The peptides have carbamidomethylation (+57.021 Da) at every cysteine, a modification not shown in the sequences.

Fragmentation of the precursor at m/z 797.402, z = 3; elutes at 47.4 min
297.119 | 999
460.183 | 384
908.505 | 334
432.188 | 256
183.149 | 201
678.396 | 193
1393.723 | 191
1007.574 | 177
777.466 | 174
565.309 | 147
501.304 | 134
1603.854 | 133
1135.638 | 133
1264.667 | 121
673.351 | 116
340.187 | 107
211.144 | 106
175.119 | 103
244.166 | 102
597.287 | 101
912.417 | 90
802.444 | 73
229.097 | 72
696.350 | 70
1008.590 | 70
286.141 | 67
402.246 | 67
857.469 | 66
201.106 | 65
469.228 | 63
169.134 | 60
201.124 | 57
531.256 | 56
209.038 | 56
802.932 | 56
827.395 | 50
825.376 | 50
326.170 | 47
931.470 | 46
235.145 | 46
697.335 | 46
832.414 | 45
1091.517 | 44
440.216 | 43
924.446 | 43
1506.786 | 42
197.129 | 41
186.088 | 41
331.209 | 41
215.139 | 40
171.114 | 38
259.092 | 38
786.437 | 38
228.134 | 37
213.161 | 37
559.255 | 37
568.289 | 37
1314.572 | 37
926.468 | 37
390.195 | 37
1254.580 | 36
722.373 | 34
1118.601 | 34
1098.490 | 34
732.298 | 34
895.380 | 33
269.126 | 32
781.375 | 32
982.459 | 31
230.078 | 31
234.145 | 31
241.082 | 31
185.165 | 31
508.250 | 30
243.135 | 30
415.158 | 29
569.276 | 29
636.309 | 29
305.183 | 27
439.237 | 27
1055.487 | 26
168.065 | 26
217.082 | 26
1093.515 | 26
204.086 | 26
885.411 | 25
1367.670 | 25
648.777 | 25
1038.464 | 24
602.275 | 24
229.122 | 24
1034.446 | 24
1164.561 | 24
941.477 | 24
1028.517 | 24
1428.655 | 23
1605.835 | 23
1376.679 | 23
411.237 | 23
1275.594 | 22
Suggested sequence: (pyro)-QGQYVPMPIEEQVMVIYAGVR (confident)
Modified residues: cyclisation to pyroglutamate on the N-terminus; Formula: C108H168N26O31S2; Cleavages seen: 16 of 20; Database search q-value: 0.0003; From protein: ATP synthase subunit alpha (M513_06218, A0A085M6R2); Protein's organism: Trichuris suis; Neutral mass: 2389.184 Da; Residues whose order the peaks leave open: Q1-Q3, P6-M7, G19-V20
Assigned peaks:
| m/z | ion |
|---|---|
| 169.134 | internal VP-CO |
| 175.119 | y1 |
| 183.149 | internal PI-CO |
| 185.165 | internal VI-CO |
| 186.088 | internal GQ |
| 197.129 | internal VP |
| 211.144 | internal PI |
| 213.161 | internal VI |
| 215.139 | internal IE-CO |
| 228.134 | internal QV |
| 241.082 | internal EE-H2O |
| 243.135 | internal IE |
| 259.092 | internal EE |
| 269.126 | a3 |
| 297.119 | b3 |
| 331.209 | y3 |
| 340.187 | internal PIE |
| 402.246 | y4 |
| 432.188 | a4 |
| 439.237 | internal PMPI |
| 460.183 | b4 |
| 469.228 | internal PIEE |
| 531.256 | a5 |
| 559.255 | b5 |
| 565.309 | y5 |
| 597.287 | internal PIEEQ |
| 678.396 | y6 |
| 777.466 | y7 |
| 908.505 | y8 |
| 1007.574 | y9 |
| 1118.601 | y10-NH3 |
| 1135.638 | y10 |
| 1264.667 | y11 |
| 1376.679 | y12-NH3 |
| 1393.723 | y12 |
| 1506.786 | y13 |
| 1603.854 | y14 |

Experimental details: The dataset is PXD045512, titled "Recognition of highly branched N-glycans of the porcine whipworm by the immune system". organism=Trichuris suis. The sample was digested using trypsin. Spectra from Q Exactive.